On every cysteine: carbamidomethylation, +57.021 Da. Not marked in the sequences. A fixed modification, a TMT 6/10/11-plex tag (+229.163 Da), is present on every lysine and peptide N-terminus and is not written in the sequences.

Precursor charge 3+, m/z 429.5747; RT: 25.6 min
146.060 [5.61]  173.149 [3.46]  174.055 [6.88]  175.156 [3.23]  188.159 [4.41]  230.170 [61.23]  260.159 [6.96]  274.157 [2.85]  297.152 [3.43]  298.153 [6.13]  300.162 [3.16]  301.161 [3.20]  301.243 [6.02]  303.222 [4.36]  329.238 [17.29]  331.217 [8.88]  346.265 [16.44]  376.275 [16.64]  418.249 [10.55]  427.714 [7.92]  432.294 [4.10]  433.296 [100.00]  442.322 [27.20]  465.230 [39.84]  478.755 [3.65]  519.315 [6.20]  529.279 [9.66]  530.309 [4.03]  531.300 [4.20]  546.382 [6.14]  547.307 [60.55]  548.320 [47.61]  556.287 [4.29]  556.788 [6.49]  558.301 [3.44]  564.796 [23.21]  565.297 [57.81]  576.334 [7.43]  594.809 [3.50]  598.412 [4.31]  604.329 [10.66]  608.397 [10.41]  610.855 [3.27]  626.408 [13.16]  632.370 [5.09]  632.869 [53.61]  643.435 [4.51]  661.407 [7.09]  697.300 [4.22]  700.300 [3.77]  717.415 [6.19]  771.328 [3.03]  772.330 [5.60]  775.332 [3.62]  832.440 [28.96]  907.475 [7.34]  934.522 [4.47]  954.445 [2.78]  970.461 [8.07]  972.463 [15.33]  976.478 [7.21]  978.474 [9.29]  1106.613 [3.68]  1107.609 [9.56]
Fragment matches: 376.275 y1 +K, 433.296 y2 +G, 478.755 y6++, 331.217 b1 +T, 418.249 b2 +S, 604.329 b3 +W, 717.415 b4 +L, 303.222 a1, 576.334 a3, 230.170 whole tag
Call: TSWLDGK plus a sodium ion in place of a proton (+21.982 Da), site not determined
Certainty: 90%
Observed mass: 1285.702 Da

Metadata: Organism(s): Arabidopsis thaliana. Quantitative proteomics of Arabidopsis thaliana seedlings comparing the gr1 mutant with wild type. Samples were TMT 6-plex labelled, pooled and fractionated by high pH reverse-phase HPLC, so each run is one fraction of the mixed sample. Recorded for this sample: material: seedling. Peptides were generated by digestion with trypsin. MS/MS on Q Exactive, fragmentation by HCD.